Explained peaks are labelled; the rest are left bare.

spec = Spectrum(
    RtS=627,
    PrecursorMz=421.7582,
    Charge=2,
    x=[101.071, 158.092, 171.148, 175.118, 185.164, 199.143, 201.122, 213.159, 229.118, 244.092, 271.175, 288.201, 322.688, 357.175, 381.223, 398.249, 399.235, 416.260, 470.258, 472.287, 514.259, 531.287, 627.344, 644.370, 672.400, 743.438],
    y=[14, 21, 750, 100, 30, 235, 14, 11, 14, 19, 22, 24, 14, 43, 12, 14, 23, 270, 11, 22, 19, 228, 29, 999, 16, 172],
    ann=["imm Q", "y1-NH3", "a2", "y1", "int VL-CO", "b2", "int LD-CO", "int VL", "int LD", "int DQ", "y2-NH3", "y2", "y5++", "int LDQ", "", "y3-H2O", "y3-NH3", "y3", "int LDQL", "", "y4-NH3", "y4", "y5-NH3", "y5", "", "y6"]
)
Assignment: VVLDQLR 0.99
Elemental formula: C37H67N11O11; Intensity explained: 98%; Bonds covered: 6 of 6; Protein match: Myosin-2 heavy chain (mhcA, P08799); Protein's organism: Dictyostelium discoideum; Observed mass: 841.502 Da; Order taken from the database: none

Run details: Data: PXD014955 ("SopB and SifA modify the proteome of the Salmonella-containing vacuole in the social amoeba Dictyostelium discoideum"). Organisms in this study: Dictyostelium discoideum and Salmonella enterica subsp. enterica serovar Typhimurium str. 14028S. Sample details: fraction: gel slice 2. The peptides come from proteins digested with trypsin. The instrument was Q Exactive, and the fragmentation method was HCD.